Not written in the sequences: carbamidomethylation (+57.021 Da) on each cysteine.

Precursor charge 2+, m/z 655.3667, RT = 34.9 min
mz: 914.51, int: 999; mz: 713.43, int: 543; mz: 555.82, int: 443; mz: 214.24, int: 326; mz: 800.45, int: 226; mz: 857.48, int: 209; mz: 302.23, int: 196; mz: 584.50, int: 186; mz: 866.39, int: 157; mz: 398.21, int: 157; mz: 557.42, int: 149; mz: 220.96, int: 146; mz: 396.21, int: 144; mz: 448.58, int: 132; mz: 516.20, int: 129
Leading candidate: AGAPVGGSPGLAK(+72.02)R (very weak, 35%)
Assigned peaks: 398.21 [internal PVGGS]; 555.82 [y11^2+]; 713.43 [y6]; 800.45 [y7]; 857.48 [y8]; 914.51 [y9]

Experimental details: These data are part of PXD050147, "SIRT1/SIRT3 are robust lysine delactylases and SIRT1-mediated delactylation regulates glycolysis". Sample source (organism): Homo sapiens. The study asks whether the sirtuins SIRT1 and SIRT3 remove lysine lactylation (Kla) and which proteins they target. Proteins from wild-type, SIRT1 knockout and SIRT3 knockout HepG2 cells were digested, and lactylated or acetylated peptides were enriched with pan-specific antibodies and quantified. The sample: strain: HepG2; material: cells; health: hepatoblastoma; genotype: SIRT1 knockout; extract: lysine lactylation peptide enrichment (pan anti-Kla). Protein cleavage by trypsin. Mass spectrometer: Q Exactive HF. Fragmentation method: HCD.